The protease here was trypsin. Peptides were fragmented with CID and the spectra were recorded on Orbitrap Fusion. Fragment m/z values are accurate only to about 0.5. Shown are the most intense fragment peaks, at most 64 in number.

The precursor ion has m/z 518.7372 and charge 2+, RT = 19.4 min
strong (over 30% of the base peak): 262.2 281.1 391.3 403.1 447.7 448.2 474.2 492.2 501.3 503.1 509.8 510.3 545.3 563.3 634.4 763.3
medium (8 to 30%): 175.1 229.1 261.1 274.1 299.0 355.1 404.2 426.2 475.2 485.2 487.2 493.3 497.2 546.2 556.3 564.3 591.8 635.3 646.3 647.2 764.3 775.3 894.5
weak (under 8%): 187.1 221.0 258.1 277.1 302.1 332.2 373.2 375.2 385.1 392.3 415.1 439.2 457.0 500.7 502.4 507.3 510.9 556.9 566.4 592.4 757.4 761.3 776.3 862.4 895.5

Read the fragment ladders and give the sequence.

Precursor (2+) at m/z 518.7372: neutral mass 1035.460 Da.

y series (read from the C-terminus; start 19.018, water plus a proton):
y1 175.1: +156.1 = R
y2 262.2: +87.1 = S
y3 391.3: +129.1 = E
y4 492.2: +100.9 = T
y5 563.3: +71.1 = A
y6 634.4: +71.1 = A
y7 763.3: +128.9 = E
y8 894.5: +131.2 = M
Beyond the last y ion, up to the whole peptide (MH+): 142.0 = maybe A + A

The b ladder begins at 1.007 (a proton) and is read from the N-terminus:
b 274.1: +273.1 = possibly C(+57.02) + L/I, or S + W
b 403.1: +129.0 = E
b 474.2: +71.1 = A
b 545.3: +71.1 = A
b 646.3: +101.0 = T
b 775.3: +129.0 = E
b 862.4: +87.1 = S
From the final b ion to the full peptide (MH+, water subtracted): 156.1 = R

Combined: <gap 142.0>MEAATESR. These steps give only the mass of each gap.

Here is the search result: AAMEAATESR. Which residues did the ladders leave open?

142.0 = AA (calculated 142.074)
Peptide mass: 1035.466 Da (calculated).

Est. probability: 0.99
Labelled peaks: 175.1 y1 | 262.2 y2 | 391.3 y3 | 492.2 y4 | 563.3 y5 | 634.4 y6 | 763.3 y7 | 894.5 y8 | 447.7 y8++ | 274.1 b3 | 403.1 b4 | 474.2 b5 | 545.3 b6 | 646.3 b7 | 775.3 b8 | 862.4 b9 | 385.1 b4-H2O | 757.4 b8-H2O | 375.2 a4 | 509.8 precursor-H2O++ | 392.3 y3 M+1 | 404.2 b4 M+1 | 493.3 y4 M+1 | 564.3 y5 M+1 | 635.3 y6 M+1 | 647.2 b7 M+1 | 764.3 y7 M+1 | 776.3 b8 M+1 | 895.5 y8 M+1